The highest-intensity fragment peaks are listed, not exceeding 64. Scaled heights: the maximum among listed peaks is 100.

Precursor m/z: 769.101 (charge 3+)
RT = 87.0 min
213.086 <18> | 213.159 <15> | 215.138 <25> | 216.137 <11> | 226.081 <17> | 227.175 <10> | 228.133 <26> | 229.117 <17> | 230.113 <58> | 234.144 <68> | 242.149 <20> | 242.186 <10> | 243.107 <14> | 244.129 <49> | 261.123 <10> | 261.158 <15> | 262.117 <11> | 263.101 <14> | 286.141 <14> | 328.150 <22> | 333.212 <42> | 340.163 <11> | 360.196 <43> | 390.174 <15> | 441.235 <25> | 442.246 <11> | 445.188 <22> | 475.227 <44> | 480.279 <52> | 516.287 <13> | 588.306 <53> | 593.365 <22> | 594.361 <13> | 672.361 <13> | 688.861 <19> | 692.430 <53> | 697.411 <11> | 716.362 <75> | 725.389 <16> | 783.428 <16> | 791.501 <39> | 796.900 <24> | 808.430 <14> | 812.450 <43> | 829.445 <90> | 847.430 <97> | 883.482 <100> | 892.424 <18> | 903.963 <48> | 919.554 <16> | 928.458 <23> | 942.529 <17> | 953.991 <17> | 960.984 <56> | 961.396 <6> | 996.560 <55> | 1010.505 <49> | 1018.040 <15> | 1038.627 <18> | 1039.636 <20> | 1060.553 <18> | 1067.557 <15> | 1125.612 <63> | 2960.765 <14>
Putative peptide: KLNDLLDALEFNQVVIFVSK
Match confidence: high
Lower-ranked matches: none
PTMs: none | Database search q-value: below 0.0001 | Protein match: RNA helicase (helicase_5, B7GEM2) | Organism: Phaeodactylum tricornutum
Fragment annotation:
234.14	y2
333.21	y3
480.28	y4
593.37	y5
692.43	y6
791.50	y7
919.55	y8
242.19	b2
697.41	b6
812.45	b7
883.48	b8
442.25	b8(2+)
996.56	b9
1125.61	b10
216.14	y2-18
390.17	internal-FNQ

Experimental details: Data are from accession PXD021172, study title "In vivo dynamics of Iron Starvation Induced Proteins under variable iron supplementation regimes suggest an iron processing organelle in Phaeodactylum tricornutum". Source species: Phaeodactylum tricornutum. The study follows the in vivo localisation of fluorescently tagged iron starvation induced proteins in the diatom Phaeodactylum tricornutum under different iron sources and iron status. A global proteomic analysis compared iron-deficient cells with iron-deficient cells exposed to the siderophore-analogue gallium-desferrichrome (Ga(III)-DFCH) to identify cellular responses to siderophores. Enzymatic digestion was performed using trypsin. Instrument for these spectra: Q Exactive Plus.